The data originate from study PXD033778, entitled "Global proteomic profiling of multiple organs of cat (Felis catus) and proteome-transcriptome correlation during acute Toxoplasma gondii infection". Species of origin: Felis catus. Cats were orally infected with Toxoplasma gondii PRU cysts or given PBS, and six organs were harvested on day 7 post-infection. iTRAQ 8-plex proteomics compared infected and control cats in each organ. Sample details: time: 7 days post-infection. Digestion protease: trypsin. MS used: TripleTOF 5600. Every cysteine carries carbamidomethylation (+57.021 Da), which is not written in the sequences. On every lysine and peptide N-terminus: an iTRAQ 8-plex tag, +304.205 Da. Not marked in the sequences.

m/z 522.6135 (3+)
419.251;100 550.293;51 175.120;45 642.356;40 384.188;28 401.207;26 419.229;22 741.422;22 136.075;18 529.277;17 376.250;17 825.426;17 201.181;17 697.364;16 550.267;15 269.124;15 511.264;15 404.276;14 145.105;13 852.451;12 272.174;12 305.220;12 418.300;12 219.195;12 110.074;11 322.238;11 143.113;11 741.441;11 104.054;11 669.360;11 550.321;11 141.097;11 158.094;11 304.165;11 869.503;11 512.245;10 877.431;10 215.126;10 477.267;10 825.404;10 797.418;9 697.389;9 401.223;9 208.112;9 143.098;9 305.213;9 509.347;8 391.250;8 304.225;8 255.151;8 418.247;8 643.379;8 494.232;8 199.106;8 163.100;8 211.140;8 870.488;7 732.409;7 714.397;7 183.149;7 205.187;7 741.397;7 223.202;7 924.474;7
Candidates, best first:
- NMFQVIQPER 0.99
PTMs: only the fixed ones
Chemical formula: C62[13C]7H112N19[15N]O19S
Error: -9.7 ppm
Backbone bonds with an ion: 9 of 9
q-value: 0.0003
Protein's organism: Felis catus
Measured neutral mass: 1564.819 Da
Residues the ladder does not order: none
Annotation:
- 104.054: imm(M)
- 158.094: y1-NH3
- 175.120: y1
- 304.165: y2
- 305.213: intact tag
- 384.188: y3-NH3
- 401.207: y3
- 419.251: b1
- 511.264: y4-H2O
- 512.245: y4-NH3
- 529.277: y4
- 550.293: b2
- 642.356: y5
- 669.360: a3
- 697.364: b3
- 741.422: y6
- 825.426: b4
- 852.451: y7-NH3
- 924.474: b5